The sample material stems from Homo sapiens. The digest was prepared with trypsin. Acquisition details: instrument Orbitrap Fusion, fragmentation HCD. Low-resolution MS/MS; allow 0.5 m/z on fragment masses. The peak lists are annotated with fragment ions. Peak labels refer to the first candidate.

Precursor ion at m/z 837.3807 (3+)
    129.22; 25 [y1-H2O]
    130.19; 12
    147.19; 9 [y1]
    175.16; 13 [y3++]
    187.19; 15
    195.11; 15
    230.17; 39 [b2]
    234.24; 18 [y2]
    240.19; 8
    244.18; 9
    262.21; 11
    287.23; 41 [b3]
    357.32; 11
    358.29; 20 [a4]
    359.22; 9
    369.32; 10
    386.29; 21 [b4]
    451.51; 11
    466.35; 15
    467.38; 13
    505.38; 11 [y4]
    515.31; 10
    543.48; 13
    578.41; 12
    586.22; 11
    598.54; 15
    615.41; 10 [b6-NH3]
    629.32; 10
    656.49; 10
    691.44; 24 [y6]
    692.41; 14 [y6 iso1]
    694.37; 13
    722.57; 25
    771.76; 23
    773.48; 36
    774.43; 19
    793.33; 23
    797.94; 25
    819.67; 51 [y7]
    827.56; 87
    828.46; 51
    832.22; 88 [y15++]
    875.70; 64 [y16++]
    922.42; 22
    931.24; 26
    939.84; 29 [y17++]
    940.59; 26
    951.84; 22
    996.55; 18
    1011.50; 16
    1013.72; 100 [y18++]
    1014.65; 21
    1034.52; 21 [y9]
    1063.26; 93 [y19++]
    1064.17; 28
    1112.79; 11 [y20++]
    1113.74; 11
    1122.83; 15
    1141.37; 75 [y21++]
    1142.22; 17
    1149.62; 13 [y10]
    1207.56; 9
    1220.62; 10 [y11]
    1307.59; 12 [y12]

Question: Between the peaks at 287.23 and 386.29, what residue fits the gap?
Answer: They sit 99.06 apart, and that matches valine (V) (residue mass 99.07).

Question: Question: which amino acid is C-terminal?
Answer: Lysine [K].

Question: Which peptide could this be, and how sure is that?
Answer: TQGVVFESPEESADQSQADRDSK (confidence 0.99)

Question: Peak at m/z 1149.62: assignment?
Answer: Peak at m/z 1149.62, assigned y10: the last 10 residues (DQSQADRDSK), charge 1+.

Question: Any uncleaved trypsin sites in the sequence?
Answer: 1, after R20.

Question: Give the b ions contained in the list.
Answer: b2, b3 and b4.